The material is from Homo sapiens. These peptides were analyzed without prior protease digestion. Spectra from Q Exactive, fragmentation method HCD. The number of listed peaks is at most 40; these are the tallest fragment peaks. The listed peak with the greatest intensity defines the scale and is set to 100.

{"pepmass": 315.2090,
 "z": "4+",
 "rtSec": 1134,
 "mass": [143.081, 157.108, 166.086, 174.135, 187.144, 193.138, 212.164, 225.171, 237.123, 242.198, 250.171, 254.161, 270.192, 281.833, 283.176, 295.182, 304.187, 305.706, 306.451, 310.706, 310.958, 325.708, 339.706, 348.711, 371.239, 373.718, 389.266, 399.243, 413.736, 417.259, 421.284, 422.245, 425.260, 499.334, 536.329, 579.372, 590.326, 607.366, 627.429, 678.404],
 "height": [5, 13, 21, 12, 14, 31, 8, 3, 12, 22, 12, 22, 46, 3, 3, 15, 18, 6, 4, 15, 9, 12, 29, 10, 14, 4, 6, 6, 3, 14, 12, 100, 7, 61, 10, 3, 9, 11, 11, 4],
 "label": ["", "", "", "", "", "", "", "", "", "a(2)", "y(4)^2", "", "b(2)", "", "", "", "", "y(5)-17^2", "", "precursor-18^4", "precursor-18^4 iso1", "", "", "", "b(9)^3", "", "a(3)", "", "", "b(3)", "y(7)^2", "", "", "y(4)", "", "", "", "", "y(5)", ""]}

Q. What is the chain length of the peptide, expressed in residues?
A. Residues: 10.

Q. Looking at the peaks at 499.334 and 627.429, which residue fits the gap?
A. The peaks are 128.095 apart, matching lysine (K) with residue mass 128.095.

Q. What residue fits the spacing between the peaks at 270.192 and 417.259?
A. Measured gap 147.067 versus residue mass 147.068: a match to phenylalanine (F).

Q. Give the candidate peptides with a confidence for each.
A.
  RIFTLKPVRK: 0.99

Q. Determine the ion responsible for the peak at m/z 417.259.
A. That peak, m/z 417.259, is b(3): the first 3 residues (RIF), charge 1+.